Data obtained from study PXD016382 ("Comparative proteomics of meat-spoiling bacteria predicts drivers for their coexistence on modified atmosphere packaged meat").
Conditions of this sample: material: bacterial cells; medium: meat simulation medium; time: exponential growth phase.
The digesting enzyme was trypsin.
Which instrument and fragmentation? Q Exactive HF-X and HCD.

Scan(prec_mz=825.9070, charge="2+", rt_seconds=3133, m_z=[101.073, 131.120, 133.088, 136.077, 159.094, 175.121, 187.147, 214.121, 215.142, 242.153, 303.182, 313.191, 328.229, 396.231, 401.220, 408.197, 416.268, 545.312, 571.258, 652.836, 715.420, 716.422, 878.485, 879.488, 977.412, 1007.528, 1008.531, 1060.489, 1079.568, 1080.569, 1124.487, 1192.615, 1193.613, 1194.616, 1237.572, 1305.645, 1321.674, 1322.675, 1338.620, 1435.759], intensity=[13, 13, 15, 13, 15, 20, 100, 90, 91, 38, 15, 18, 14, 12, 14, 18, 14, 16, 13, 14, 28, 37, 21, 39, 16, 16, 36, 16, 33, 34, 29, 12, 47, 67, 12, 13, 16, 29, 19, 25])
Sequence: VNVTLFDQYYNM[+15.9949]K
Match confidence: near certain
Modified residues: oxidation on M12
Elemental formula: C75H111N17O23S
Calculated monoisotopic mass: 1649.7759 Da
Precursor error: +14.2 ppm
Share of listed intensity explained: 24%
Bonds covered: 7 of 12
Organism: Carnobacterium maltaromaticum
Observed mass: 1649.799 Da
Residues whose order the peaks leave open: V1-N2, D7-Y9, N11-K13
Annotated peaks: 101.073 = Q immonium; 136.077 = Y immonium; 214.121 = b2; 313.191 = b3; 396.231 = b4-H2O; 408.197 = y3; 571.258 = y4; 977.412 = y7; 1060.489 = y8-CH4SO; 1124.487 = y8; 1237.572 = y9; 1338.620 = y10
Another precursor seems to contribute: TILQNAEYGLEIQR [z=2] - 175.121 = y1; 215.142 = b2; 303.182 = y2; 328.229 = b3; 416.268 = y3; 545.312 = y4; 715.420 = y6; 878.485 = y7; 1007.528 = y8; 1192.615 = y10